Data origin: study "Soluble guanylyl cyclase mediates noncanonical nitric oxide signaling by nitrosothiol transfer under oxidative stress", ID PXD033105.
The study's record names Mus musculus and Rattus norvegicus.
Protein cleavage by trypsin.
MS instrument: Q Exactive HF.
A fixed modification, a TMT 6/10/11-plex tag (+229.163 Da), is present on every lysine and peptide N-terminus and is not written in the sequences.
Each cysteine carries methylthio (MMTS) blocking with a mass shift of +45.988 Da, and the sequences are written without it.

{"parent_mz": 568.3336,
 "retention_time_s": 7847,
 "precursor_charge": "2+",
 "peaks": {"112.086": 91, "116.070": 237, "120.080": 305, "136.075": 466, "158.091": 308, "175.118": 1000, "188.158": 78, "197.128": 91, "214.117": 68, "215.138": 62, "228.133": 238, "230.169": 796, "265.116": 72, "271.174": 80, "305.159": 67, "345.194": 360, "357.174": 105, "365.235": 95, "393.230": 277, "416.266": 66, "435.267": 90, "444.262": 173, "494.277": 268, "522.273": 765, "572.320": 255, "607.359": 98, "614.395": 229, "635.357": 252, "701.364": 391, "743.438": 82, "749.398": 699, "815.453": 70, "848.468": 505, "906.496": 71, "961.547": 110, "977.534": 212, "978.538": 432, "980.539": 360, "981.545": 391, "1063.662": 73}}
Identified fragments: 112.086 = R-17 immonium | 136.075 = Y immonium | 158.091 = y1-17 | 175.118 = y1 | 214.117 = int NV | 228.133 = int IN | 230.169 = whole tag | 271.174 = y2-17 | 357.174 = int EIN | 365.235 = a1 | 393.230 = b1 | 494.277 = a2 | 522.273 = b2 | 607.359 = a3 | 614.395 = y5 | 635.357 = b3 | 743.438 = y6 | 749.398 = b4 | 848.468 = b5 | 961.547 = b6
Match: YEINVLR
Conf.: 99%
Also possible: none
Chemical formula: C49[13C]4H87N12[15N]O14
Theoretical neutral mass: 1134.6600 Da
Intensity explained: 63%
Backbone bonds with an ion: 6 of 6
Order not fixed by the main ion series: none